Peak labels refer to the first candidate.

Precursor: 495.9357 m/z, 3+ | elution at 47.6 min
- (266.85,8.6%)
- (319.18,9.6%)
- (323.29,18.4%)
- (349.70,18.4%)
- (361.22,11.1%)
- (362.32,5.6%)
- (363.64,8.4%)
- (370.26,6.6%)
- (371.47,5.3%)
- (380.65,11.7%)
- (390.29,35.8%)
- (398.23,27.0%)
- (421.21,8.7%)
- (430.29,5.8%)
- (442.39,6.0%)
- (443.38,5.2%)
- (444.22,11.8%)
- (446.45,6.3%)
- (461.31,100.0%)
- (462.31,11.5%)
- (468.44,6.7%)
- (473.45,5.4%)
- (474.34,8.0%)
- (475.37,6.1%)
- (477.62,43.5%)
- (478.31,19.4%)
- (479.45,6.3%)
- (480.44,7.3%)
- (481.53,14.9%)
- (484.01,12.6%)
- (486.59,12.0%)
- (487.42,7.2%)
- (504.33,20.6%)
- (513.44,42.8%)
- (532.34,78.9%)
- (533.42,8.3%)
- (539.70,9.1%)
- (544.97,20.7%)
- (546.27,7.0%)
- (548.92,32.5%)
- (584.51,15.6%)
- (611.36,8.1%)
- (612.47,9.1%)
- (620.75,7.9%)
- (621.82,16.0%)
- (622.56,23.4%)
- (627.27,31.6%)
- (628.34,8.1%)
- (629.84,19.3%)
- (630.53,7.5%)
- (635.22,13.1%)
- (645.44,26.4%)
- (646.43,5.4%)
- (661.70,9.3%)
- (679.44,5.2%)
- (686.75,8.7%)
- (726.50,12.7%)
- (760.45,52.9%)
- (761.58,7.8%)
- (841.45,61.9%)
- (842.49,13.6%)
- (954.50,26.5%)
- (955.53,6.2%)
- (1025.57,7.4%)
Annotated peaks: y3 +TAK at 319.18, y4 +A at 390.29, y5 +A at 461.31, y6 +A at 532.34, y6++ at 266.85, y7 +L at 645.44, y7++ at 323.29, y8 +D at 760.45, y8++ at 380.65, y9++ +V at 430.29, y11++ +DN at 544.97, y13++ +GL at 629.84, y14++ +V at 679.44, b5 at 398.23, b7 +DN at 627.27, b8 +V at 726.50, b8++ at 363.64, b9 +D at 841.45, b9++ at 421.21, b10 +L at 954.50, b10++ at 477.62, b11 +A at 1025.57, b11++ at 513.44, b12++ +A at 548.92, b13++ +A at 584.51, b11-H2O++ at 504.33, a5 at 370.26, y5 iso1 at 462.31, y6 iso1 at 533.42, b7 iso1 at 628.34, y7 iso1 at 646.43, y8 iso1 at 761.58, b9 iso1 at 842.49
Possible identities:
1. AGVGLDNVDLAAATAK (prob. 0.99)
Molecular formula: C63H108N18O23; Precursor mass error: +1.2 ppm; Matched intensity: 72%; Backbone bonds with an ion: 10 of 15

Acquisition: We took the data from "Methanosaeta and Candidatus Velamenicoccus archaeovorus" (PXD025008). Conditions of this sample: run type: fraction series; organism: Methanosaeta and Candidatus Velamenicoccus archaeovorus (enrichment culture); material: cells; medium: methanogenic medium with limonene as carbon source; extract: 10 000 S pellet (10kS cells); fraction: gel slice 02. Protein digestion was performed with trypsin. Peptides were fragmented with CID and the spectra were recorded on LTQ Orbitrap Velos. Expect fragment mass errors of up to 0.5 m/z.